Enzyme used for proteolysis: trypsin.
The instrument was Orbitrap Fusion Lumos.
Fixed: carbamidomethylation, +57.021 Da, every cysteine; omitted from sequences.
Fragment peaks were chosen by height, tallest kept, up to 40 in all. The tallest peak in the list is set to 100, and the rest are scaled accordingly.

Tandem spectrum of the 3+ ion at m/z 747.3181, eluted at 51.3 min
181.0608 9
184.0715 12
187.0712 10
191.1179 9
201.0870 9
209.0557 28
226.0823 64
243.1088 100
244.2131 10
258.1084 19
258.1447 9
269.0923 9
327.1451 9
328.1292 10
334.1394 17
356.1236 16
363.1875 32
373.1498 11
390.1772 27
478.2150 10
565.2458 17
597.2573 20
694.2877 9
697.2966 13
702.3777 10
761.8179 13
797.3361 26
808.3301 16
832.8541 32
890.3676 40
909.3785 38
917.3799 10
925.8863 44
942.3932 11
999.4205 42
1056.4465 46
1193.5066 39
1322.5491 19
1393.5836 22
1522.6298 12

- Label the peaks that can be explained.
  187.0712 internal AD; 201.0870 internal AE; 226.0823 b(2)-NH3; 243.1088 b(2); 258.1084 internal ADA; 258.1447 y(2)-H2O; 334.1394 internal FAD; 363.1875 y(3); 373.1498 b(3)-NH3; 390.1772 b(3); 478.2150 y(4); 565.2458 y(5); 597.2573 y(10)++; 694.2877 y(6); 697.2966 y(12)++; 761.8179 y(13)++; 797.3361 y(14)++; 808.3301 y(7); 832.8541 y(15)++; 890.3676 y(16)++; 909.3785 y(8); 917.3799 y(17)-NH3++; 925.8863 y(17)++; 999.4205 y(18)++; 1056.4465 y(9); 1193.5066 y(10); 1322.5491 y(11); 1393.5836 y(12); 1522.6298 y(13)

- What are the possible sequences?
  NQFADAAEAEHFTNESDSEK (prob. 0.99)